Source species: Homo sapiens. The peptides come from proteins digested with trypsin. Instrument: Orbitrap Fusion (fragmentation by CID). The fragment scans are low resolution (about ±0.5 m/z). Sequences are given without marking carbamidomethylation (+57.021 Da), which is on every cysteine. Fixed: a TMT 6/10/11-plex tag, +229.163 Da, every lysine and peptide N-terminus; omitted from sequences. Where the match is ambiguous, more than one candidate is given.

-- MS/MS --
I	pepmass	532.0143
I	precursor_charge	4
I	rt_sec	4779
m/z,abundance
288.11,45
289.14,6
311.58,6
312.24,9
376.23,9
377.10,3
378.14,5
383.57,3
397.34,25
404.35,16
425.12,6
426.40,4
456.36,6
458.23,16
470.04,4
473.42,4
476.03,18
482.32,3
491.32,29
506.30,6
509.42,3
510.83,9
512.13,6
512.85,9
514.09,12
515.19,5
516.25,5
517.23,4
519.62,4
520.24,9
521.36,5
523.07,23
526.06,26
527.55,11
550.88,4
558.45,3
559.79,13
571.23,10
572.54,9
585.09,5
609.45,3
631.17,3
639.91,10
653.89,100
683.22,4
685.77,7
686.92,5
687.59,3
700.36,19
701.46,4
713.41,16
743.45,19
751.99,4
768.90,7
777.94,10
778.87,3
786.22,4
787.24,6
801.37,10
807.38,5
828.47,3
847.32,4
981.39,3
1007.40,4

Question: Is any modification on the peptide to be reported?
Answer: No, nothing to report.

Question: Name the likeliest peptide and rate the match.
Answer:
  DILEFCHPEDQSHLR (99%)

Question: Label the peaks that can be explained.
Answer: y2+ (288.11); y6++ (378.14); y3+ (425.12); b2+ (458.23); y11+++ (476.03); y8++ (491.32); y4+ (512.13); parent-H2O++++ (527.55); y9++ (559.79); b3+ (571.23); b7++ (572.54); y10++ (639.91); b9++ (685.77); b4+ (700.36); b4+ 13C (701.46); y11++ (713.41); b10++ (743.45); y12++ (777.94); b11++ (807.38); b5+ (847.32); y8+ (981.39); b6+ (1007.40)

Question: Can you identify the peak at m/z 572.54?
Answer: Ion: b7++. m/z: 572.54. Corresponds to the first 7 residues (DILEFCH), charge 2+.